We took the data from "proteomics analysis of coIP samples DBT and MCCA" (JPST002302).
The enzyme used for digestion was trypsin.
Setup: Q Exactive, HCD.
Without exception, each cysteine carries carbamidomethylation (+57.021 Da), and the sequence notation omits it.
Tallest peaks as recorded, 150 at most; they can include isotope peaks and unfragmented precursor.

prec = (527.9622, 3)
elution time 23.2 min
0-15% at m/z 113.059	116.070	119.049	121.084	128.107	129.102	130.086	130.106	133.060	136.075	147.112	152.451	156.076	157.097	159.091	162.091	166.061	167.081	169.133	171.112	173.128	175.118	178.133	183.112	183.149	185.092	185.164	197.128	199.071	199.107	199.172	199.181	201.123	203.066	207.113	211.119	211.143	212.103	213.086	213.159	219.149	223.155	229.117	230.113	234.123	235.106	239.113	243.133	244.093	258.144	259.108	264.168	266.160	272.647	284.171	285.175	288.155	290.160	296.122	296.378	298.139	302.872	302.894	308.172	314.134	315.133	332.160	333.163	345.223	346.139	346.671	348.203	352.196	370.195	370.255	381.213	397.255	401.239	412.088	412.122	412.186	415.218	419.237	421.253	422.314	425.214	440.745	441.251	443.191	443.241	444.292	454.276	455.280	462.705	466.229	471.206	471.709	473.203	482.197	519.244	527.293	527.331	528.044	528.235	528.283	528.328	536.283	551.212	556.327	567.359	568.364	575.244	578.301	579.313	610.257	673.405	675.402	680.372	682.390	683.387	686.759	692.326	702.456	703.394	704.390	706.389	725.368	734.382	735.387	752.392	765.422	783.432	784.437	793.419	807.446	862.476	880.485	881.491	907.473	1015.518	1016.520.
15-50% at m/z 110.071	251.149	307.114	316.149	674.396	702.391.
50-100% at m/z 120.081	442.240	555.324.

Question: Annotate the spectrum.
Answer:
y1 +K: 147.112
y2 +H: 284.171
y3 +L: 397.255
y4 +G: 454.276
y5 +I: 567.359
y6 +D: 682.390
y7 +T: 783.432
y8 +P: 880.485
y8^2+: 440.745
b4: 442.240
b5 +L: 555.324
b6 +F: 702.391
b9 +PTD: 1015.518
y1-H2O: 129.102
y1-NH3: 130.086
y2-H2O: 266.160
y7-H2O: 765.422
y8-H2O: 862.476
b2-NH3: 211.119
b4-NH3: 425.214
a5: 527.331
a6: 674.396
int IG: 171.112
int PT: 199.107
int DL-CO: 201.123
int LH-CO: 223.155
int DL: 229.117
int LH: 251.149
int PTD-H2O: 296.122
int GLH: 308.172
int PTD: 314.134
int IGLH: 421.253
Imm-H: 110.071
Imm-F: 120.081
Imm-F M+1: 121.084
y1-H2O M+1: 130.106
y2 M+1: 285.175
y8^2+ M+1: 441.251
b4 M+1: 443.241
y4 M+1: 455.280
b5 M+1: 556.327
y5 M+1: 568.364
a6 M+1: 675.402
y6 M+1: 683.387
b6 M+1: 703.394
y7 M+1: 784.437
y8 M+1: 881.491
b9 M+1: 1016.520

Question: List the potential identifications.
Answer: ARVDLFPTDIGLHK
Reliability: confident, 99%
Alternatives: none in contention

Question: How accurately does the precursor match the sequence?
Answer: A theoretical m/z of 527.9631 puts the error at -1.7 ppm.

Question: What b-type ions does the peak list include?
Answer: b4, b5, b6 and b9.